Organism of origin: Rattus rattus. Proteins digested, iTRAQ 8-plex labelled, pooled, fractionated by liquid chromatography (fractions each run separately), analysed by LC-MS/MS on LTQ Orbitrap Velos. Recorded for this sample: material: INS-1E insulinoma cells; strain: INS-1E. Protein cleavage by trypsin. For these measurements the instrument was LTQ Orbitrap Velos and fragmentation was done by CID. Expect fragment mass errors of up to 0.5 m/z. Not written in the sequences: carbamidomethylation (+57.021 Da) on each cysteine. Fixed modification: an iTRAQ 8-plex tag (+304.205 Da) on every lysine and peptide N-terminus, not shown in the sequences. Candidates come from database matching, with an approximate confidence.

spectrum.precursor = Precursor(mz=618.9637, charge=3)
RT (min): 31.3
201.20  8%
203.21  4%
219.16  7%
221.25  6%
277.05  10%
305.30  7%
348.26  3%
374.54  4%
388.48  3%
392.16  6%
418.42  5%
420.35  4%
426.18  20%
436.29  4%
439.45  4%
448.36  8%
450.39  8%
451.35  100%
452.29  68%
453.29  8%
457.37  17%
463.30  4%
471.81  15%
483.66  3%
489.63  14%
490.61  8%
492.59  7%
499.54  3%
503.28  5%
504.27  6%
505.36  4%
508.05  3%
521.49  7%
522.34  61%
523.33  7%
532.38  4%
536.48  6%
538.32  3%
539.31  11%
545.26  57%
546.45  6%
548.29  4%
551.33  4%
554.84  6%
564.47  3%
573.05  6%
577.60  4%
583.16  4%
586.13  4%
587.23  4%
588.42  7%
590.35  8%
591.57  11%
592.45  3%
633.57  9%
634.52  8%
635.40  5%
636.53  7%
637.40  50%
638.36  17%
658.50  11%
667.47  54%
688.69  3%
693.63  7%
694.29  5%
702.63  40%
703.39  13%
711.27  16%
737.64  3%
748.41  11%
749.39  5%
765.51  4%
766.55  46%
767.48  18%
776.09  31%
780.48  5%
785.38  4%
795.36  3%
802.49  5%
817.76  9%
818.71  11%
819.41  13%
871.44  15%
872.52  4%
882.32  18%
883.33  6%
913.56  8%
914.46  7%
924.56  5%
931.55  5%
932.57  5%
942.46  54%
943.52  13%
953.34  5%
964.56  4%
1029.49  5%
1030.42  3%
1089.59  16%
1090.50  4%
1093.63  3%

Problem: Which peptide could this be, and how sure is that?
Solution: FSGDCAM(+15.99)EDAK
Estimated probability: 99%

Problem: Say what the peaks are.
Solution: y1+ at 451.35; y2+ at 522.34; b7++ at 545.26; b9++ at 667.47; b6+ at 942.46; y3+ at 637.40; y4+ at 766.55; y10++ or b10++ at 702.63; y4+ isotope at 767.48; y3+ isotope at 638.36; y5++ at 457.37; b4+ at 711.27; b7+ at 1089.59; b6++ at 471.81; b5+ at 871.44; b6+ isotope at 943.52; y4-H2O+ at 748.41; b2+ at 539.31; y5-H2O++ at 448.36; y5+ at 913.56; y2+ isotope at 523.33; b5+ isotope at 872.52; b7+ isotope at 1090.50

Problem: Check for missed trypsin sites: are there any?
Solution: Count: 0.

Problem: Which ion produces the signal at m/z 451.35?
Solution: The peak at m/z 451.35 is the ion y1+, which here means the last residue (K), charge 1+.

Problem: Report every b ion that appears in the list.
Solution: b2, b4, b5, b6, b7 and b9.